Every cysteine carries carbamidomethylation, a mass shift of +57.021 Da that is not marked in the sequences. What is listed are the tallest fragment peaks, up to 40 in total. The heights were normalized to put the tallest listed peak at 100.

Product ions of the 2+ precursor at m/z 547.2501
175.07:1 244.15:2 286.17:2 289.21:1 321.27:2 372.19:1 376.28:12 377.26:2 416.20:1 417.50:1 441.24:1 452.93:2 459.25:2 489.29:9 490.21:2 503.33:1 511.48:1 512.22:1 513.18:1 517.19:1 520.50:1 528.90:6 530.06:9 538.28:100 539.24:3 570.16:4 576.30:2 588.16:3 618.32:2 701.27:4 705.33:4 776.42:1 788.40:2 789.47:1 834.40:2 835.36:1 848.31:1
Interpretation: QMESEISNR
Confidence in the match: almost certain, 99%
Modified residues: none
Monoisotopic mass: 1092.4870 Da
Precursor mass error: -1.2 ppm
Matched intensity: 72%
Bonds covered: 4 of 8
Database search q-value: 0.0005
Annotated peaks: y3 at 376.28, y4 at 489.29, y6 at 705.33, y7 at 834.40, b5-NH3 at 588.16, b6-NH3 at 701.27, precursor-H2O++ at 538.28, y3 13C at 377.26, y4 13C at 490.21, y7 13C at 835.36

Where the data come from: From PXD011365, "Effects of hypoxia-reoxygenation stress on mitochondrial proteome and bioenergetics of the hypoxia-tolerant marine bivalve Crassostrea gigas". The biological source of the sample is Magallana gigas. Recorded for this sample: material: gill mitochondria; extract: phosphoprotein-enriched mitochondrial proteins. The protease used was trypsin. MS2 resolution: low (0.5 m/z tolerance).